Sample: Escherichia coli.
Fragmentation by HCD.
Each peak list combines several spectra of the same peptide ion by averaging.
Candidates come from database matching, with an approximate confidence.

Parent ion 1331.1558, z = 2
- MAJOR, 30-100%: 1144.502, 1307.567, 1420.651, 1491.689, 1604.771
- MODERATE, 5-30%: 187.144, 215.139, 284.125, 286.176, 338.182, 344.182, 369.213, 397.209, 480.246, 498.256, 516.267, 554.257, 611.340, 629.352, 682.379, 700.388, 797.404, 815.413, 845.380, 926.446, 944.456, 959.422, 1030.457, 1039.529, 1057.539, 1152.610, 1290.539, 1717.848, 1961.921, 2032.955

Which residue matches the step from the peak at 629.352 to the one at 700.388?
Observed difference: 71.036. Matching residue: alanine (A). Residue mass: 71.037.

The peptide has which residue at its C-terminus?
Arginine, written R.

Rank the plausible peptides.
TLATELADELLAIYNANYQSEYR
Conf.: 0.99

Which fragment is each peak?
187.14 a(2)
215.14 b(2)
286.18 b(3)
338.18 y(2)
344.18 int(TEL)
369.21 b(4)-H2O
498.26 b(5)-H2O
516.27 b(5)
554.26 y(4)
611.34 b(6)-H2O
629.35 b(6)
682.38 b(7)-H2O
700.39 b(7)
797.40 b(8)-H2O
815.41 b(8)
845.38 y(6)
926.45 b(9)-H2O
944.46 b(9)
959.42 y(7)
1030.46 y(8)
1039.53 b(10)-H2O
1057.54 b(10)
1144.50 y(9)
1152.61 b(11)-H2O
1290.54 y(10)-NH3
1307.57 y(10)
1420.65 y(11)
1491.69 y(12)
1604.77 y(13)
1717.85 y(14)
1961.92 y(16)
2032.96 y(17)